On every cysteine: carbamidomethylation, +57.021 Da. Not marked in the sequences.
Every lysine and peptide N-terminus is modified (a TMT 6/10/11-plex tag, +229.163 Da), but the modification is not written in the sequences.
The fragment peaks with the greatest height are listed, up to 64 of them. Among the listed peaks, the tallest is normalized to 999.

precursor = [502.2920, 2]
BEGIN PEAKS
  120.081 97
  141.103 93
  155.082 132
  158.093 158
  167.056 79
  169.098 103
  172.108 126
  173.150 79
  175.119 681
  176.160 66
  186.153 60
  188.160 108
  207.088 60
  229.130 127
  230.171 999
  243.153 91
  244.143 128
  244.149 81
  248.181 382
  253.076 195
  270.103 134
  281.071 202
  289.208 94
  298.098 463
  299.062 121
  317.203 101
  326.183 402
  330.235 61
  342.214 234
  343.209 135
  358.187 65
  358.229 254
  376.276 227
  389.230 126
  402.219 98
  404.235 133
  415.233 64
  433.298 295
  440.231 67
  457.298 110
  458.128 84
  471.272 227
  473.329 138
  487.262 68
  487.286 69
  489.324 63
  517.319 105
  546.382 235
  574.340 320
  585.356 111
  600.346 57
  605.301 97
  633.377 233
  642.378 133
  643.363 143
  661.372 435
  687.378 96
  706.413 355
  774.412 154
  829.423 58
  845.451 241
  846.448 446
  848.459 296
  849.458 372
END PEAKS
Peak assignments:
230.171 cleaved tag
175.119 y1
661.372 b5
326.183 y3-NH3
574.340 b4
633.377 a5
158.093 y1-NH3
643.363 b5-H2O
343.209 y3
404.235 b2
229.130 y2-NH3
517.319 b3
317.203 b1
687.378 y7
289.208 a1
487.262 y5
489.324 a3
600.346 y6
Assignment: SSLGSPAR
Certainty: 99%
PTMs: only the fixed ones; Monoisotopic mass: 1002.5661 Da; Precursor mass error: +3.3 ppm; Share of listed intensity explained: 37%; Cleavages seen: 6 of 7; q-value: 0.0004; From protein: Citron Rho-interacting kinase (Cit, P49025); Protein positions: 1882-1889; Organism: Mus musculus; Precursor neutral mass: 1002.569 Da; Order not shown by the fragments: P6-A7

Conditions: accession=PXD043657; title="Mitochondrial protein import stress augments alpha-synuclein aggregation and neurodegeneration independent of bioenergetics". The sample derives from Mus musculus. Mouse model of Parkinson disease expressing A53T alpha-synuclein was compared with the same model carrying a mild mitochondrial protein import clogger (Ant1 mutant). Detergent-insoluble fractions of spinal cord were analysed by TMT proteomics to find co-aggregating mitochondrial proteins. Recorded for this sample: material: spinal cord, Triton X-100 insoluble fraction; extract: 0.5% Triton X-100 insoluble fraction. The protein sample was treated with trypsin for digestion. Tandem mass spectra were obtained on Orbitrap Fusion Lumos.